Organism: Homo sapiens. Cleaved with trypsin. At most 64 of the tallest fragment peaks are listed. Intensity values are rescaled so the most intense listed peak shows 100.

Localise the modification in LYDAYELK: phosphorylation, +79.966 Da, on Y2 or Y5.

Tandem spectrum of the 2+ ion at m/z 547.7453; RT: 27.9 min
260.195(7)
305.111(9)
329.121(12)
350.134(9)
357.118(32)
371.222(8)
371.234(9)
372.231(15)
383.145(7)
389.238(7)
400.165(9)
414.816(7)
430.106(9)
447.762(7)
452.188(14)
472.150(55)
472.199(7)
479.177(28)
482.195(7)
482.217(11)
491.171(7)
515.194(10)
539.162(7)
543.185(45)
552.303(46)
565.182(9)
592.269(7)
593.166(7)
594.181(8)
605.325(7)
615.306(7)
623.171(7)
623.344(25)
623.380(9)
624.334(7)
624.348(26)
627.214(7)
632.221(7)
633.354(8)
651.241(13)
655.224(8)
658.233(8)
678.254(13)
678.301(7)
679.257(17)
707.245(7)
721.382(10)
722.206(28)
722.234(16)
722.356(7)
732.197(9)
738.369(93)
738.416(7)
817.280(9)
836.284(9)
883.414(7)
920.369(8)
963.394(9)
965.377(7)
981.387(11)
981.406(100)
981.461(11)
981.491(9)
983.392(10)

On the basis of b3 at 472.150, y4 at 552.303 and y6 at 738.369, the site that fits is Y2, not Y5. The site of modification is Y2; the peptide is LY(+79.97)DAYELK.

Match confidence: 99%
Identified fragments: 981.406 -> y7, 738.369 -> y6, 472.150 -> b3, 552.303 -> y4, 543.185 -> b4, 357.118 -> b2, 479.177 -> internal DAYE, 623.344 -> y5, 329.121 -> a2, 515.194 -> a4, 963.394 -> y7-H2O, 817.280 -> b6-H2O, 350.134 -> internal DAY, 371.234 -> y3-H2O, 605.325 -> y5-H2O, 389.238 -> y3, 593.166 -> internal Y(+79.97)DAY, 482.195 -> y7-H2O 2+, 260.195 -> y2